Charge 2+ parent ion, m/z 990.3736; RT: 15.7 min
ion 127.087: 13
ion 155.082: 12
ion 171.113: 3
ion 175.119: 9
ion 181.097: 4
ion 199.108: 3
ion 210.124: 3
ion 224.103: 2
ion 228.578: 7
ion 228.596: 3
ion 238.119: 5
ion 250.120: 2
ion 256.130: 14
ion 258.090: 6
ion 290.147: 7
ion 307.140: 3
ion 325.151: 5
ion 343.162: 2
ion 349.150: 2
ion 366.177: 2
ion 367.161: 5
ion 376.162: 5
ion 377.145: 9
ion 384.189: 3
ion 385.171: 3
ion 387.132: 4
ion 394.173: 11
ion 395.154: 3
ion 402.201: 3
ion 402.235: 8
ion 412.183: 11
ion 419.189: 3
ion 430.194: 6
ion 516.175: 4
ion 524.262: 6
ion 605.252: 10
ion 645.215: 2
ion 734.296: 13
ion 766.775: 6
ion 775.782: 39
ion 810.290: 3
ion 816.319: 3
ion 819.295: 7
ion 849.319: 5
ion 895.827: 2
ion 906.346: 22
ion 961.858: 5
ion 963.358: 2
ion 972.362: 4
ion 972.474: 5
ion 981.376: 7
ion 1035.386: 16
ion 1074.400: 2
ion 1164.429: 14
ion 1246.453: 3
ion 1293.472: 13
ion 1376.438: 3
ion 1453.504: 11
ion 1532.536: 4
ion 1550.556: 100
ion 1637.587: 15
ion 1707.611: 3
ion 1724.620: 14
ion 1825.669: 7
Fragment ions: 175.119: y1+ +R, 290.147: y2+ +D, 419.189: y3+ +E, 605.252: y5+ +GE, 734.296: y6+ +E, 849.319: y7+ +D, 906.346: y8+ +G, 1035.386: y9+ +E, 1164.429: y10+ +E, 1293.472: y11+ +E, 1453.504: y12+ +C(+57.02), 1550.556: y13+ +P, 775.782: y13++, 1637.587: y14+ +S, 819.295: y14++, 1724.620: y15+ +S, 1825.669: y16+ +T, 961.858: y17++ +P, 155.082: b2+ +GP, 256.130: b3+ +T, 343.162: b4+ +S, 430.194: b5+ +S, 816.319: b8+ +PC(+57.02)E, 1074.400: b10+ +EE, 1246.453: b12+ +GD, 1532.536: y13-H2O+, 766.775: y13-H2O++, 810.290: y14-H2O++, 238.119: b3-H2O+, 325.151: b4-H2O+, 412.183: b5-H2O+, 127.087: a2+, 402.201: a5+, 981.376: precursor-H2O++, 171.113: PT-CO internal, 181.097: PT-H2O internal, 199.108: PT internal, 258.090: PC(+57.02) internal, 387.132: PC(+57.02)E internal, 516.175: PC(+57.02)EE internal, 645.215: PC(+57.02)EEE internal
Candidate sequences:
- GPTSSPC(+57.02)EEEGDEGEEDR (prob. 0.99)
Modifications: carbamidomethylation on C7
Formula: C75H114N22O39S
Error: -0.4 ppm
Matched intensity: 82%
Cleavages seen: 16 of 17
Organism: Homo sapiens
Order not shown by the fragments: G14-E15

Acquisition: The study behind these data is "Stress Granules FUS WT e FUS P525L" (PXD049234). The sample analysed here came from Homo sapiens. Conditions of this sample: material: stress granule immunoprecipitate; genotype: FUS P525L; treatment: anti-GFP pull-down (GFP-G3BP1); stress: sodium arsenite 0.5 mM. Digest: trypsin. Setup: Orbitrap Exploris 480, HCD.